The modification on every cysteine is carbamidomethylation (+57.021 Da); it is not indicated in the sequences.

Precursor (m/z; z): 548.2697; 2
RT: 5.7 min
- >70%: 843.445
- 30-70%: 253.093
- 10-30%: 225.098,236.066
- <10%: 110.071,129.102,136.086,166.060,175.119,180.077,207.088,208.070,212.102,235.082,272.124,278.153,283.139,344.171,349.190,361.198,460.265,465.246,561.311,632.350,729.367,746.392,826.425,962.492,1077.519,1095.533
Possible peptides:
  DHPNATVWR [99%]
PTMs: none | Backbone bonds with an ion: 7 of 8 | Observed mass: 1094.525 Da | Residues the ladder does not order: D1-H2
Ion assignments:
110.071,imm H
175.119,y1+
212.102,int. PN
225.098,a2+
235.082,b2-H2O+
253.093,b2+
283.139,int. PNA
344.171,y2-NH3+
361.198,y2+
460.265,y3+
561.311,y4+
632.350,y5+
729.367,y6-NH3+
746.392,y6+
826.425,y7-NH3+
843.445,y7+
962.492,y8-H2O+
1095.533,parent+

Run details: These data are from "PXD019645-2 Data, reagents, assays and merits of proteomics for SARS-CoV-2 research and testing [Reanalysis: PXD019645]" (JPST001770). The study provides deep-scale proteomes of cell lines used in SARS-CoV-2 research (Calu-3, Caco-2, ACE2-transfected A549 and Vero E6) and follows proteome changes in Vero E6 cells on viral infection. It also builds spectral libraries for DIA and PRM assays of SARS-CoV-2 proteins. Peptides were produced with trypsin as the protease. The mass spectrometer was Orbitrap Fusion Lumos.